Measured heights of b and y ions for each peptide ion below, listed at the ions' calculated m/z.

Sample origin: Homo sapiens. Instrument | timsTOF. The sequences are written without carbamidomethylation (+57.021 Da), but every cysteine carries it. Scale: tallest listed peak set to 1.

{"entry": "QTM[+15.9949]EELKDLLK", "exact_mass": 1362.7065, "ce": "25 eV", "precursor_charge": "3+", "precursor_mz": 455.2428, "mz_array": [365.247,373.281,429.768,488.308,506.192,567.807,616.403,618.331,729.487,987.572], "intensity_array": [0.94,1.00,0.90,0.60,0.79,0.78,0.56,0.99,0.29,0.59], "label": ["y6++","y3+","y7++","y4+","b4+","y9++","y5+","y10++","y6+","y8+"]}

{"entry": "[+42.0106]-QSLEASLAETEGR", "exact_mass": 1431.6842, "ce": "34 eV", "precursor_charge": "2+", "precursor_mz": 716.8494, "mz_array": [371.193,462.231,500.235,571.272,591.273,658.304,662.310,775.394,862.427,933.464,1062.506,1175.590,1262.622], "intensity_array": [0.71,0.63,0.49,0.39,0.44,0.43,0.64,0.56,1.00,0.58,0.52,0.16,0.28], "label": ["b3+","y4+","b4+","b5+","y5+","b6+","y6+","y7+","y8+","y9+","y10+","y11+","y12+"]}

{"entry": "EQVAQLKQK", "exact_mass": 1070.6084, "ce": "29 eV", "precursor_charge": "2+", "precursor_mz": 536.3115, "mz_array": [258.108,357.177,403.266,516.350,556.273,644.409,715.446,814.515], "intensity_array": [0.41,0.43,0.49,0.26,0.31,1.00,0.51,0.73], "label": ["b2+","b3+","y3+","y4+","b5+","y5+","y6+","y7+"]}

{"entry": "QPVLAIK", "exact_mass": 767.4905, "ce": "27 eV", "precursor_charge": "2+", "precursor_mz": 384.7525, "mz_array": [260.197,331.234,444.318,543.386,640.439], "intensity_array": [0.71,1.00,0.77,0.75,0.71], "label": ["y2+","y3+","y4+","y5+","y6+"]}

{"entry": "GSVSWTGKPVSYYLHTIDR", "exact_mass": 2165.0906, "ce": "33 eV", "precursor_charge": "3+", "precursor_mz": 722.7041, "mz_array": [331.161,403.230,584.293,641.337,682.354,754.421,774.912,803.405,825.436,882.441,917.484,961.992,996.497,999.526,1080.547,1249.621,1525.769], "intensity_array": [0.44,0.50,0.89,0.56,0.65,0.67,0.34,0.29,1.00,0.53,0.13,0.36,0.13,0.30,0.06,0.28,0.19], "label": ["b4+","y3+","y9++","y5+","y11++","y6+","y13++","b8+","y14++","b16++","y7+","y16++","b18++","b10+","y8+","b12+","b14+"]}

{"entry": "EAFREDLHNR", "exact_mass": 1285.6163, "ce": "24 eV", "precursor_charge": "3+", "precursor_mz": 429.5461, "mz_array": [270.156,289.162,392.191,426.221,431.209,504.257,539.305,543.776,579.294,633.299,654.332,748.326,783.374,861.410], "intensity_array": [0.42,0.36,0.75,0.55,0.45,0.50,0.41,0.79,1.00,0.43,0.59,0.88,0.28,0.28], "label": ["y4++","y2+","y6++","y3+","b7++","b4+","y4+","y8++","y9++","b5+","y5+","b6+","y6+","b7+"]}

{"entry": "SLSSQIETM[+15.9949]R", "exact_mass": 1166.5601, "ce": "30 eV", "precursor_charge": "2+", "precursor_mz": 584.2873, "mz_array": [423.202,503.246,552.245,665.329,793.387,880.419,967.451,993.456], "intensity_array": [0.77,0.47,0.36,0.35,1.00,0.21,0.86,0.52], "label": ["y3+","b5+","y4+","y5+","y6+","y7+","y8+","b9+"]}

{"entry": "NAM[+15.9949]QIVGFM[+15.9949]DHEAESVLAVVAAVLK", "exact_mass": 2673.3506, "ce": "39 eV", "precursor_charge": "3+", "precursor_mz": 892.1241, "mz_array": [333.123,461.181,574.265,600.408,673.334,699.476,730.355,770.513,846.853,883.598,896.387,1001.519,1051.054,1069.698,1107.596,1171.625], "intensity_array": [0.45,0.52,0.69,1.00,0.27,0.35,0.06,0.52,0.56,0.15,0.43,0.69,0.43,0.24,0.37,0.38], "label": ["b3+","b4+","b5+","y6+","b6+","y7+","b7+","y8+","b15++","y9+","b16++","y19++","y20++","y11+","y21++","y22++"]}

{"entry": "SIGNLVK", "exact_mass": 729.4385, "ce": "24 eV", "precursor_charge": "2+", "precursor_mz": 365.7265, "mz_array": [246.181,359.265,473.308,530.330,643.414], "intensity_array": [0.29,0.27,0.26,1.00,0.35], "label": ["y2+","y3+","y4+","y5+","y6+"]}

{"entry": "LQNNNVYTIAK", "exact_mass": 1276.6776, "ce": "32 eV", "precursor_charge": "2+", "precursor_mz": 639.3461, "mz_array": [432.282,595.345,683.347,694.413,808.456,846.410,922.499,1036.542,1060.542], "intensity_array": [0.77,1.00,0.92,0.71,0.59,0.60,0.25,0.81,0.21], "label": ["y4+","y5+","b6+","y6+","y7+","b7+","y8+","y9+","b9+"]}

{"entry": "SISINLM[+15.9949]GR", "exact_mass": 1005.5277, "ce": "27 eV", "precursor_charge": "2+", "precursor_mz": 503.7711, "mz_array": [288.155,492.260,515.282,606.303,628.366,719.387,806.419], "intensity_array": [0.44,0.95,0.49,0.91,0.49,0.51,1.00], "label": ["b3+","y4+","b5+","y5+","b6+","y6+","y7+"]}

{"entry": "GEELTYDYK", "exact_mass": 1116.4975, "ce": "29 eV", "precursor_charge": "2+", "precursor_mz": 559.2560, "mz_array": [310.176,316.114,425.203,429.198,588.266,689.314,802.398,931.441], "intensity_array": [0.33,0.27,0.64,0.50,1.00,0.52,0.27,0.32], "label": ["y2+","b3+","y3+","b4+","y4+","y5+","y6+","y7+"]}

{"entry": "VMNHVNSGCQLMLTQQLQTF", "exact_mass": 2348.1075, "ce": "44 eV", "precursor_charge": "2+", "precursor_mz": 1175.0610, "mz_array": [395.193,581.286,636.335,695.329,764.394,865.441,978.525,1109.566,1371.597], "intensity_array": [0.75,0.77,0.64,0.57,0.66,0.08,1.00,0.40,0.58], "label": ["y3+","b5+","y5+","b6+","y6+","y7+","y8+","y9+","b12+"]}